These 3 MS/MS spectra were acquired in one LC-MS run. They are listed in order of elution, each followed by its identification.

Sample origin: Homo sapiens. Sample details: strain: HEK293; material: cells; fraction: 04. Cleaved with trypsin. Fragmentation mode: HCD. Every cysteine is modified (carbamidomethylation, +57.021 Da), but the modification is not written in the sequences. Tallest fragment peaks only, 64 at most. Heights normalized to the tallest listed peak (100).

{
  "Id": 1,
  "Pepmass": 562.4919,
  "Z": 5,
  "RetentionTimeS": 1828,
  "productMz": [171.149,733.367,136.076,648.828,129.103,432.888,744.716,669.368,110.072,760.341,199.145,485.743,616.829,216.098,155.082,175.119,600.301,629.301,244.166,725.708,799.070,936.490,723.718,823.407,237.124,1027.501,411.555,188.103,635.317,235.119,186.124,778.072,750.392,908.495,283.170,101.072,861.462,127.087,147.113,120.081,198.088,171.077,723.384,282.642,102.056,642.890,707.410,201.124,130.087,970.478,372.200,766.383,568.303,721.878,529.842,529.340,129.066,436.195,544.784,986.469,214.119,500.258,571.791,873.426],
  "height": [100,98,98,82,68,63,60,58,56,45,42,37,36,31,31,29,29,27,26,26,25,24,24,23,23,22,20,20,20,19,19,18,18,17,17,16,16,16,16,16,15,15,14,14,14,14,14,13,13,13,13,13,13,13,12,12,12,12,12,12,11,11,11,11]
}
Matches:
1. VVNTYGPQTRPEGIPGSGHKPNSM(+15.99)LR - 0.90
Matched peaks: y1 175.119, y6 733.367, y7 861.462, y10²⁺ 571.791, y11²⁺ 600.301, y12²⁺ 648.828, y12³⁺ 432.888, y20³⁺ 725.708, y21³⁺ 744.716, y22³⁺ 799.070, b2 199.145, y6-CH4SO 669.368, y11-CH4SO²⁺ 568.303, y12-CH4SO²⁺ 616.829, a2 171.149, int. GP-CO 127.087, int. GP 155.082, int. VN-CO 186.124, int. NT-CO 188.103, int. NT-H2O 198.088, int. VN 214.119, int. NT 216.098, int. PGSGH 436.195, imm Q 101.072, imm E 102.056, imm H 110.072, imm Y 136.076

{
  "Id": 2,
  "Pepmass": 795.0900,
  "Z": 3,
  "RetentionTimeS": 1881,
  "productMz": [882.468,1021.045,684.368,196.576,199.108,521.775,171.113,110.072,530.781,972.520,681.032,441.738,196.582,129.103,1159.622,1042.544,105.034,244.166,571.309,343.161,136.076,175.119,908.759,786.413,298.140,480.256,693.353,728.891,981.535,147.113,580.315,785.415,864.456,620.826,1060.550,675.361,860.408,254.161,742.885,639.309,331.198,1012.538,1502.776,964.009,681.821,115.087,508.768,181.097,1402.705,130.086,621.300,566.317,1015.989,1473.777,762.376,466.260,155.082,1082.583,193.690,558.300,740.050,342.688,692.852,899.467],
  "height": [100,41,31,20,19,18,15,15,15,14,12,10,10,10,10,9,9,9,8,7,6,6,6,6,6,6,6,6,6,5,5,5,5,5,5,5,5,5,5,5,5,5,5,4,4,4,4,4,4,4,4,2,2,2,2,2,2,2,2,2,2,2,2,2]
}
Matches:
1. GSPTPPGPRPTAGQTVPTPQQSPK - 0.90
Matched peaks: y1 147.113, y2 244.166, y3 331.198, y6 684.368, y6²⁺ 342.688, y7 785.415, y8 882.468, y8²⁺ 441.738, y9 981.535, y10 1082.583, y19²⁺ 972.520, y20²⁺ 1021.045, b4 343.161, b15 1402.705, y1-H2O 129.103, y1-NH3 130.086, y8-H2O 864.456, y19-NH3²⁺ 964.009, y20-NH3²⁺ 1012.538, b15-H2O²⁺ 692.852, b16-NH3²⁺ 742.885, int. PG 155.082, int. PT-CO 171.113, int. PT-H2O 181.097, int. PT 199.108, int. PR 254.161, int. PTPQQS 639.309

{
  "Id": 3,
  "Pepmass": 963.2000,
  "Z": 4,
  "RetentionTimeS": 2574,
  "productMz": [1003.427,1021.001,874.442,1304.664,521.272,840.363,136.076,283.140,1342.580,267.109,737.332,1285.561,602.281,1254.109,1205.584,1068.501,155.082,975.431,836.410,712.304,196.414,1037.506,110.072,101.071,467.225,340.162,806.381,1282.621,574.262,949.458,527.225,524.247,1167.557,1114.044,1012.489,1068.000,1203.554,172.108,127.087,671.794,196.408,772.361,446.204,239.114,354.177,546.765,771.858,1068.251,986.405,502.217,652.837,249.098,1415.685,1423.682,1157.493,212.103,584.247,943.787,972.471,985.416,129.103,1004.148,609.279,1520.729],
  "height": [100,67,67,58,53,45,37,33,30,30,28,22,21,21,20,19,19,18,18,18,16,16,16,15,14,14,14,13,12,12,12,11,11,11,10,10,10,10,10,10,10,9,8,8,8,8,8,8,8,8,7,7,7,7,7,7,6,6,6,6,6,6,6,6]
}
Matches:
1. HEPYGQQYPGQGPPSGQPPYGGHQPGLYPQQPNYK picked at isotope +1 - 0.90
Matched peaks: y4 521.272, y7 874.442, y8 1037.506, y11 1304.664, y11²⁺ 652.837, y17²⁺ 972.471, y18²⁺ 1021.001, y22²⁺ 1205.584, y23²⁺ 1254.109, y23³⁺ 836.410, y24²⁺ 1282.621, y27²⁺ 1423.682, y27³⁺ 949.458, b2 267.109, b4 527.225, b5 584.247, b6 712.304, b7 840.363, b8 1003.427, b8²⁺ 502.217, b10 1157.493, b11 1285.561, b12 1342.580, b12²⁺ 671.794, y1-H2O 129.103, y12-NH3 1415.685, y18-NH3²⁺ 1012.489, b2-H2O 249.098, b8-H2O 985.416, b8-NH3 986.405, a2 239.114, a8 975.431, int. PG-CO 127.087, int. PG 155.082, int. PN 212.103, int. PGQ 283.140, int. QPN 340.162, int. PQQ 354.177, int. PYGQ 446.204, int. PPSGQ 467.225, int. PYGQQ 574.262, int. PPYGGH 609.279, imm Q 101.071, imm H 110.072, imm Y 136.076